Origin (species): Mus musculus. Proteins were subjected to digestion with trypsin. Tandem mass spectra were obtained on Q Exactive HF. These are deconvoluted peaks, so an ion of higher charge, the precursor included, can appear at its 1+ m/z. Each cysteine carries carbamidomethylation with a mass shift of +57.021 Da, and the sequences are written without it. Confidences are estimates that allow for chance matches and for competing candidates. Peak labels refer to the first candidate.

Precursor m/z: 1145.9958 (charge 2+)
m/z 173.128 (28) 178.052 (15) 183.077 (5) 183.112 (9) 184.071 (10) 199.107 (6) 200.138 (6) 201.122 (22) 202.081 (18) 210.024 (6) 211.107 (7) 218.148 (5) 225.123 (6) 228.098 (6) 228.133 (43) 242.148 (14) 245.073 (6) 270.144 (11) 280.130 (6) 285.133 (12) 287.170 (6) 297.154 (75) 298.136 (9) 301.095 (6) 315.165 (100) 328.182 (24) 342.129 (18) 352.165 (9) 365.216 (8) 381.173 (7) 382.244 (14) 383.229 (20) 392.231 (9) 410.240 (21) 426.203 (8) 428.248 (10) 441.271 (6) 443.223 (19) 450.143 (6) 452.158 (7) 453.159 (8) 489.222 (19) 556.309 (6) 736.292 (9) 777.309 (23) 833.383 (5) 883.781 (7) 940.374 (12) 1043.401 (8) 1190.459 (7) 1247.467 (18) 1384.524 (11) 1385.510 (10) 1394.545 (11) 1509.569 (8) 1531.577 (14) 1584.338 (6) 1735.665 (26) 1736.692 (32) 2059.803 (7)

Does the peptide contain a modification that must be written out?
No, there is none to report.

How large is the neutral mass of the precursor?
The neutral mass is 2289.977 Da, from (m/z − 1.00728) × 2.

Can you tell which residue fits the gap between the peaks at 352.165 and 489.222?
Observed 137.057, residue mass 137.059, matched to histidine (H).

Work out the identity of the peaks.
  352.165 y2 +FW
  489.222 y3 +H
  777.309 y5 +CQ
  940.374 y6 +Y
  1190.459 y8 +SY
  1247.467 y9 +G
  1394.545 y10 +F
  1509.569 y11 +D
  1735.665 y13 +PE
  228.133 b2 +IN
  315.165 b3 +S
  428.248 b4 +L
  556.309 b5 +Q
  211.107 b2-NH3
  297.154 b3-H2O
  298.136 b3-NH3
  410.240 b4-H2O
  200.138 a2
  287.170 a3
  173.128 internal SL-CO
  183.112 internal SL-H2O
  184.071 internal NS-H2O
  201.122 internal SL
  202.081 internal NS
  242.148 internal LQ
  285.133 internal HF
  342.129 internal PED
  443.223 internal NSLQ
  452.158 internal YCQ

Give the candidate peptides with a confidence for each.
INSLQPEDFGSYYCQHFW
Certainty: 99%

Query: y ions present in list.
y2, y3, y5, y6, y8, y9, y10, y11 and y13.

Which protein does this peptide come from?
Immunoglobulin kappa chain variable 12-41 (Igkv12-41, P01635), residues 95 to 112 (shared; other genes: 3).